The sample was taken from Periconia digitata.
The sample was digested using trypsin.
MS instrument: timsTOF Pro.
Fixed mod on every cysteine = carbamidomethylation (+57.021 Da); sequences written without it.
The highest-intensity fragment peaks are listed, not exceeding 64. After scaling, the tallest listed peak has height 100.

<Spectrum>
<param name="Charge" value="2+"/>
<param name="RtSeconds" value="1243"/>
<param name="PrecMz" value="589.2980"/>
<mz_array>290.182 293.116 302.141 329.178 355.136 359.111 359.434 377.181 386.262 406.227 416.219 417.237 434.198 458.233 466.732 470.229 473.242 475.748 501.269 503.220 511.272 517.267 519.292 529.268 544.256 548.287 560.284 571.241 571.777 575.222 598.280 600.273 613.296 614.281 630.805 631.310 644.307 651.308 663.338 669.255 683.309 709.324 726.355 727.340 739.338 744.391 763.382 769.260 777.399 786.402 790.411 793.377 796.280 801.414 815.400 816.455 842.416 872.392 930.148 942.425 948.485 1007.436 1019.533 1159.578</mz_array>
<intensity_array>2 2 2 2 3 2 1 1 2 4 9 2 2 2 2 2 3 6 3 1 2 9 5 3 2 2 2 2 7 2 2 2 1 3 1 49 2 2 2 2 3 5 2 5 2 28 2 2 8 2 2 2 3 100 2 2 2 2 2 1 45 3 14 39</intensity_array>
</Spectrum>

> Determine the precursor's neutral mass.
1176.581 Da, from (m/z − 1.00728) × 2.

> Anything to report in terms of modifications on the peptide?
No, there is none to report.

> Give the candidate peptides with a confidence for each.
GTAFGLNTPGSR (confident)

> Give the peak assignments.
y8: 801.414
y6: 631.310
y9: 948.485
y7: 744.391
y10: 1019.533
y5: 517.267
y4: 416.219
y6-NH3: 614.281
b6-H2O: 529.268
y3-NH3: 302.141
internal-LNT: 329.178
b5: 434.198
b7-NH3: 644.307
y6-H2O: 613.296
b4: 377.181

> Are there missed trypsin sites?
No, none.

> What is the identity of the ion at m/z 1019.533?
For m/z 1019.533, the assignment is y10: the last 10 residues (AFGLNTPGSR), charge 1+.